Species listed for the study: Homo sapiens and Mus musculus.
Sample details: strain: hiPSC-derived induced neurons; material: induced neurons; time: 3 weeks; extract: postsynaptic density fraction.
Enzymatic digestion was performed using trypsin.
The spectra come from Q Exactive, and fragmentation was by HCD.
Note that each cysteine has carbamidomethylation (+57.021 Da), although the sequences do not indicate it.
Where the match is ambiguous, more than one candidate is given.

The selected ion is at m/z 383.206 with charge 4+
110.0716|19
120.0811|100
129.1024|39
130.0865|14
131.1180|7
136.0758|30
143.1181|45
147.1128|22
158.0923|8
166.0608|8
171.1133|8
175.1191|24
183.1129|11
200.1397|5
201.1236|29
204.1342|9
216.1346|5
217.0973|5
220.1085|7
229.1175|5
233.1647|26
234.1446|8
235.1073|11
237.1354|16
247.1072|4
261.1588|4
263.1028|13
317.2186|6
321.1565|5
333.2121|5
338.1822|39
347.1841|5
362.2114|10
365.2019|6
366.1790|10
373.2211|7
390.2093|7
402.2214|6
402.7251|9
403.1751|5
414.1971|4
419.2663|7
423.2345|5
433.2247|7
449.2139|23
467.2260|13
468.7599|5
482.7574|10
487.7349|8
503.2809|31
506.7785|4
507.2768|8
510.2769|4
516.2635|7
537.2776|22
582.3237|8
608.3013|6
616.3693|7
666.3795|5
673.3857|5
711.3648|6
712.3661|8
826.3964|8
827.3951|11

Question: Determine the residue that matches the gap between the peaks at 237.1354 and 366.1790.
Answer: Gap 129.0436: glutamate (E), residue mass 129.0426.

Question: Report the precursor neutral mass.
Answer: Subtract 1.00728 from the m/z and multiply the result by 4: 1528.795 Da.

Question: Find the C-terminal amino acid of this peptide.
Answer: The residue is arginine (R).

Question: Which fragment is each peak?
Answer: 175.1191 is y1 +R, 338.1822 is y2 +Y, 467.2260 is y3 +E, 237.1354 is b2 +VH, 366.1790 is b3 +E, 608.3013 is b5 +LE, 482.7574 is b8^2 +KLD, 158.0923 is y1-17, 321.1565 is y2-17, 449.2139 is y3-18, 110.0716 is imm. H, 136.0758 is imm. Y

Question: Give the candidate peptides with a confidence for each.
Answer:
- VHELEKLDVEYR	99%

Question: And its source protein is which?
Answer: CAP-Gly domain-containing linker protein 2 (CLIP2, Q9UDT6, Homo sapiens), residues 732 to 743.

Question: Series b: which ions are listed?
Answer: b2, b3, b5 and b8.

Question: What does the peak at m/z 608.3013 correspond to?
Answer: What appears at m/z 608.3013 is b5, namely the first 5 residues (VHELE), charge 1+.